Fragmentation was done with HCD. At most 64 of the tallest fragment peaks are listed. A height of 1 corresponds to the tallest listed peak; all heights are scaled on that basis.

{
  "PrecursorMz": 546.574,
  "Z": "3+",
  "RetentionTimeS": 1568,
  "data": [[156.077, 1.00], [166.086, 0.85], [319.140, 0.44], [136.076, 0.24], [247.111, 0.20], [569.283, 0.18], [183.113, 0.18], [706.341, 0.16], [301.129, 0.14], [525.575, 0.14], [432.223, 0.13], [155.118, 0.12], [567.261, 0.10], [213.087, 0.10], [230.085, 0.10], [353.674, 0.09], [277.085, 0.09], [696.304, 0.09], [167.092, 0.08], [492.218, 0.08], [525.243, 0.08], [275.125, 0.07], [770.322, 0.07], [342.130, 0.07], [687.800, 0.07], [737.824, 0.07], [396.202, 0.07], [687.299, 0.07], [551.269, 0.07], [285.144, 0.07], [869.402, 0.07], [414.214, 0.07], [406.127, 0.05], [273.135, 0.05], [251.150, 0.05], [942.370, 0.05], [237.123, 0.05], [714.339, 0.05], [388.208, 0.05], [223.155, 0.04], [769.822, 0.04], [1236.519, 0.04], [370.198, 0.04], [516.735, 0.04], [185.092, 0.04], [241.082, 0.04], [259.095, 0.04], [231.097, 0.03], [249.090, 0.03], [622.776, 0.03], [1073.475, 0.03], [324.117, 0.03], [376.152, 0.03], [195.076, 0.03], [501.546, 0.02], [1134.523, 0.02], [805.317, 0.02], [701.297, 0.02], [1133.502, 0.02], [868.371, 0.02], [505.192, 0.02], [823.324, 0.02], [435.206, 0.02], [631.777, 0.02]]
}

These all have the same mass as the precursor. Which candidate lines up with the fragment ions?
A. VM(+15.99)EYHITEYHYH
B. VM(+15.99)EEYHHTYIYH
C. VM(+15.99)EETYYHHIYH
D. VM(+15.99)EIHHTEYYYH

Answer: C

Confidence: confident
Peaks accounted for: 156.077 is y1 | 319.140 is y2 | 432.223 is y3 | 569.283 is y4 | 285.144 is y4 2+ | 706.341 is y5 | 353.674 is y5 2+ | 869.402 is y6 | 435.206 is y6 2+ | 516.735 is y7 2+ | 1133.502 is y8 | 567.261 is y8 2+ | 631.777 is y9 2+ | 696.304 is y10 2+ | 769.822 is y11 2+ | 247.111 is b2 | 376.152 is b3 | 505.192 is b4 | 301.129 is y2-H2O | 414.214 is y3-H2O | 551.269 is y4-H2O | 622.776 is y9-H2O 2+ | 687.299 is y10-H2O 2+ | 737.824 is y11-CH4SO 2+ | 183.113 is b2-CH4SO | 868.371 is b7-CH4SO | 525.243 is precursor-CH4SO 3+ | 213.087 is internal ET-H2O | 223.155 is internal HI-CO | 231.097 is internal ET | 249.090 is internal M(+15.99)E-CO | 251.150 is internal HI | 275.125 is internal HH | 277.085 is internal M(+15.99)E | 388.208 is internal HHI | 406.127 is internal M(+15.99)EE | 136.076 is immonium Y | 525.575 is precursor-CH4SO 3+ isotope | 687.800 is y10-H2O 2+ isotope | 770.322 is y11 2+ isotope